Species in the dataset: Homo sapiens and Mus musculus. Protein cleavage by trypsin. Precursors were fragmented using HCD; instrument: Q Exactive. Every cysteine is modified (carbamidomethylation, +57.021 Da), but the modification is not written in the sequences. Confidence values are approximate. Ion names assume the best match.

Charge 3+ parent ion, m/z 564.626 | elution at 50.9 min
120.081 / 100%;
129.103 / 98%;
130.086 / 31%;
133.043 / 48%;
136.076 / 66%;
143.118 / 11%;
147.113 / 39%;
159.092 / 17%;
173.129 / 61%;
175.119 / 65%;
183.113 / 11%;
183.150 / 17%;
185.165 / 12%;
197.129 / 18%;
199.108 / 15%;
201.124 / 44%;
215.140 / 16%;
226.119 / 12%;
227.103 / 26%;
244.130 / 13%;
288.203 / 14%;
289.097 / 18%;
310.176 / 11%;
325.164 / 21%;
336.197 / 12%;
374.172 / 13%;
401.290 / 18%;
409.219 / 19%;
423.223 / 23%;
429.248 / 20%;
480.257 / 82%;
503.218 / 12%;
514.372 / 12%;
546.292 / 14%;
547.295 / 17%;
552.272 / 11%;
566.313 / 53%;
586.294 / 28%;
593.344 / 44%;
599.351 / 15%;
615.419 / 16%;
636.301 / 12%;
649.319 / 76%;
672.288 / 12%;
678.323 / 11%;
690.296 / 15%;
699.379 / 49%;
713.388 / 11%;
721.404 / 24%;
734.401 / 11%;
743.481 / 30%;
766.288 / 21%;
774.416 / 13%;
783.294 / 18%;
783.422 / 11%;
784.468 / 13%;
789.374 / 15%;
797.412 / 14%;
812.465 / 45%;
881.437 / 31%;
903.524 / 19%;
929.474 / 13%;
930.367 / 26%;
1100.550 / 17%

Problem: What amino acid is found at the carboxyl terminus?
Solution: Arginine, R.

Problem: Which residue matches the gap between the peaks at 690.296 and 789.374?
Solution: The gap equals 99.078 and corresponds to valine (V), which has a residue mass of 99.068.

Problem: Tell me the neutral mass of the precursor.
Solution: The value is 1690.856 Da, the product of (m/z − 1.00728) and 3.

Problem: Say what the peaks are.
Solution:
ion	m/z
y1	175.119
y2	288.203
y3	401.290
y4	514.372
y5	615.419
y7	743.481
y8	903.524
b2	244.130
b6	690.296
b7	789.374
b2-H2O	226.119
b2-NH3	227.103
b6-H2O	672.288
imm. C(cam)	133.043

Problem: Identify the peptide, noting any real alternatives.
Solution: {"KDTEESVCGATLLLR": "99%"}

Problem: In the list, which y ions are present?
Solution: y1, y2, y3, y4, y5, y7 and y8.

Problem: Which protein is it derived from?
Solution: Zinc finger ZZ-type and EF-hand domain-containing protein 1 (ZZEF1, O43149, Homo sapiens), residues 721 to 735.

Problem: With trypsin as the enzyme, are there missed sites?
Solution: Missed sites: 1, after K1.